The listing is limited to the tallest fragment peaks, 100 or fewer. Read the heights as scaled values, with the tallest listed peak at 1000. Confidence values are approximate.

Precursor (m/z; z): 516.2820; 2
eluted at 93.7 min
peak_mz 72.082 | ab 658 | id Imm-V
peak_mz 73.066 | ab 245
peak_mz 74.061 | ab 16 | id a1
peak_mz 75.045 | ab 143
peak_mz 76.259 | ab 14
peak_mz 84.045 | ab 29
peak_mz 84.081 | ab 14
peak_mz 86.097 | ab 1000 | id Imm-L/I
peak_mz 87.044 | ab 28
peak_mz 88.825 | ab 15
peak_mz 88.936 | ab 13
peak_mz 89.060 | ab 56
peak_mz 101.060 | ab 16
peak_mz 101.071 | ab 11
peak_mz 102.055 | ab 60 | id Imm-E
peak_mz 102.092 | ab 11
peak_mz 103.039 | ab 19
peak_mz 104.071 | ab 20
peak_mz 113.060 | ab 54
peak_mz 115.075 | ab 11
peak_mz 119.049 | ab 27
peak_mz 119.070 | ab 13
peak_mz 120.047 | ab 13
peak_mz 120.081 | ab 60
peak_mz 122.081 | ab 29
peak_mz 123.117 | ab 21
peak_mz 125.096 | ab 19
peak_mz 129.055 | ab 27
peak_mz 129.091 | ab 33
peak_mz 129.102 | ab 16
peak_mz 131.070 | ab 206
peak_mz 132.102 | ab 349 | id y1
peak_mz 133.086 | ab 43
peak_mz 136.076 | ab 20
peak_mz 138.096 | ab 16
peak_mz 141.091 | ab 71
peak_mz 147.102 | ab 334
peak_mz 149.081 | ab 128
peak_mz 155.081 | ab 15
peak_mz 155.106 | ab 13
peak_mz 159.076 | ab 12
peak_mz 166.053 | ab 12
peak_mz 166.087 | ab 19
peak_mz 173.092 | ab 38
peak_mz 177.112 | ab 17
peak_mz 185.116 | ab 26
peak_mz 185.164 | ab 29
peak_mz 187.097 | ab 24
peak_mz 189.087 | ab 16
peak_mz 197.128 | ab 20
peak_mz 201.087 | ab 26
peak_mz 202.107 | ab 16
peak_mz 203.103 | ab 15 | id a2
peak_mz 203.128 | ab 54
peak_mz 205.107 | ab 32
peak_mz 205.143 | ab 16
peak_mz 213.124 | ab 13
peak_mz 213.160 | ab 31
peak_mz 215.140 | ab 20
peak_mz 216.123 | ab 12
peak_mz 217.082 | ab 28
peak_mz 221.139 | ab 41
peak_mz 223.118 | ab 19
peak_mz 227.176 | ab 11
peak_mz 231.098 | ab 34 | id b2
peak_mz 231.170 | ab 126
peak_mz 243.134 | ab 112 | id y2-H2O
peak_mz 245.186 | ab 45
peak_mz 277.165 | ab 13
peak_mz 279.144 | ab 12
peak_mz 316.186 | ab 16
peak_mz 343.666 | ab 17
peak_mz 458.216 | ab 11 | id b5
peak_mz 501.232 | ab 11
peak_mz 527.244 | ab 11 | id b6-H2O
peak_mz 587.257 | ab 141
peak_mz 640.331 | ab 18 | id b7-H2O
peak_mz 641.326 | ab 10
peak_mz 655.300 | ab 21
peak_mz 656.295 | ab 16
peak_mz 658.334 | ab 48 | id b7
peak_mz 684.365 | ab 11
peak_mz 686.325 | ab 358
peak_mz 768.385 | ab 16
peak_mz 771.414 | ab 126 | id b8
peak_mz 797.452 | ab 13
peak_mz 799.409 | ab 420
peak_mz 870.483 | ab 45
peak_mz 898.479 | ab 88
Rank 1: TEVAGSLLEL [low] / TDEKALIEI [very low] / TINTDIELL [very low]
The fragments do not clearly separate these candidates.

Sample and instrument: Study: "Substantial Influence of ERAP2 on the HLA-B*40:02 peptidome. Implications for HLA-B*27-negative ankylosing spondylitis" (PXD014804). The sample derives from Homo sapiens. Digestion protocol: none (no protease). Note that the data were acquired on Q Exactive with HCD fragmentation.